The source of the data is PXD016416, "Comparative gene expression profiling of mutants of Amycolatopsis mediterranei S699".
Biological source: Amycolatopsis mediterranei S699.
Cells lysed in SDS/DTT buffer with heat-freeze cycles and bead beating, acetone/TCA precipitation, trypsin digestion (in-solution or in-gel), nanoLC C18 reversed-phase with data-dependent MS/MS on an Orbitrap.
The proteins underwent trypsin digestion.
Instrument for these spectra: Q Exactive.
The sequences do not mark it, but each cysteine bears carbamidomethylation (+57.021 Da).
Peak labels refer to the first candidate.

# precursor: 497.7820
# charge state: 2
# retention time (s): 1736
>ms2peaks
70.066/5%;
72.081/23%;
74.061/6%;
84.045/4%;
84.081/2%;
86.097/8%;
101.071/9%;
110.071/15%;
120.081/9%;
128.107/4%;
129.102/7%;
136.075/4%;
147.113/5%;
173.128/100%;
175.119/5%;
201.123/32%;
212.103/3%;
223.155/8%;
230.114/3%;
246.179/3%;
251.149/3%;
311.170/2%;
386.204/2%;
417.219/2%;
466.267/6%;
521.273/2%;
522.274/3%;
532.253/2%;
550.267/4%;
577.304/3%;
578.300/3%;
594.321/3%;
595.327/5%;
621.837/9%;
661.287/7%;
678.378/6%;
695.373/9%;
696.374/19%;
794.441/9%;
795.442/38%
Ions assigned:
| m/z | ion |
|---|---|
| 147.113 | y1+ |
| 246.179 | y2+ |
| 466.267 | y4+ |
| 594.321 | y5+ |
| 695.373 | y6+ |
| 794.441 | y7+ |
| 201.123 | b2+ |
| 129.102 | y1-H2O+ |
| 577.304 | y5-NH3+ |
| 74.061 | a1+ |
| 173.128 | a2+ |
| 212.103 | int. TQ-H2O |
| 230.114 | int. TQ |
| 386.204 | int. VTQG |
| 72.081 | imm V |
| 84.045 | imm Q-NH3 |
| 84.081 | imm K-NH3 |
| 101.071 | imm Q |
| 136.075 | imm Y |
Hits:
* TVVTQGYVK 0.99
Monoisotopic mass: 993.5495 Da
Mass error: -0.0 ppm
Explained intensity: 59%
Bonds covered: 6 of 8
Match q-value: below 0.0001
Protein's organism: Amycolatopsis mediterranei